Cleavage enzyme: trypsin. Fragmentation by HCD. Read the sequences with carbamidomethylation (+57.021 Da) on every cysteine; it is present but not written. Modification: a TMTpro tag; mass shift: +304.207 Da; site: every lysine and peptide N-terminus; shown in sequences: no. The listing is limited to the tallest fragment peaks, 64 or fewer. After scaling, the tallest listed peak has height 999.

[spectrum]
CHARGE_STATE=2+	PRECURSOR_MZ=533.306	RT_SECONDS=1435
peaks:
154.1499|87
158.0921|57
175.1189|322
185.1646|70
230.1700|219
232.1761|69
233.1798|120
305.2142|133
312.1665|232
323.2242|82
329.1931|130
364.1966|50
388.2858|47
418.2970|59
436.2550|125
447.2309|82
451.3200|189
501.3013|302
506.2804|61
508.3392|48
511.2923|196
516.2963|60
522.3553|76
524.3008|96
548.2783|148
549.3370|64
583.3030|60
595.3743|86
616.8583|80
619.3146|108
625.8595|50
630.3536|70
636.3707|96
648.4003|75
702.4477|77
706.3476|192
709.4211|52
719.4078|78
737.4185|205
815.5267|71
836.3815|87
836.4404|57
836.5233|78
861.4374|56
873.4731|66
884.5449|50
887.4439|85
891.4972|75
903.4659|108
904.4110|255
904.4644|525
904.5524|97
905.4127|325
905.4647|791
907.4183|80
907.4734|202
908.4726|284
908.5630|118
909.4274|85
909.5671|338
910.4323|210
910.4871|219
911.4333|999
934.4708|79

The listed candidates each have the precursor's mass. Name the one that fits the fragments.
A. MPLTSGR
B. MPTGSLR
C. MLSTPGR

Answer: C
Matched b and y ions by option: 4 for A, 4 for B and 8 for C.

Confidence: good, 90%
Fragment matches: y1 = 175.12; y3-NH3 = 312.17; b4 = 737.42; tag ion = 305.21; y3 = 329.19; b1 = 436.26; precursor-H2O^2+ = 524.30; b3 = 636.37; b4-H2O = 719.41; b6 = 891.50; y6 = 630.35; b2 = 549.34; y1-NH3 = 158.09; a4 = 709.42